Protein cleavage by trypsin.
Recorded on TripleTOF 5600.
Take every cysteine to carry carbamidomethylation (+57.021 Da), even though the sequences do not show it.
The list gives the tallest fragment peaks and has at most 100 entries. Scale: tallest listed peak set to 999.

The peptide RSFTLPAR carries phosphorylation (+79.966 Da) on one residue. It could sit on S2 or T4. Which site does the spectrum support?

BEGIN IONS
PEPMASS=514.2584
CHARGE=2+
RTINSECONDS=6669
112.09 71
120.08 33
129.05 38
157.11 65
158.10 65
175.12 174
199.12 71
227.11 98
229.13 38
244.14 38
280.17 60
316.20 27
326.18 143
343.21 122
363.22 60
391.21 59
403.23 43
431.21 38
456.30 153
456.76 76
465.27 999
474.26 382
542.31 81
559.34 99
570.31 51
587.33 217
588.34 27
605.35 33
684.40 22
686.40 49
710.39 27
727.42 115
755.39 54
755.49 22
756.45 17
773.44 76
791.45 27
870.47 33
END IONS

T4 accounts for b2 at 244.14 and b3 at 391.21, which S2 cannot do. T4 bears the modification, and the peptide is RSFT[Phospho]LPAR.

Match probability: 98%
Explained peaks: [(175.12, "y1"), (343.21, "y3"), (456.30, "y4"), (244.14, "b2"), (391.21, "b3"), (157.11, "y1-H2O"), (229.13, "y2-NH3"), (326.18, "y3-NH3"), (686.40, "y6-H3PO4"), (773.44, "y7-H3PO4"), (227.11, "b2-NH3"), (587.33, "b5-H3PO4"), (363.22, "a3"), (465.27, "precursor-H3PO4 2+"), (112.09, "immonium R-NH3"), (120.08, "immonium F")]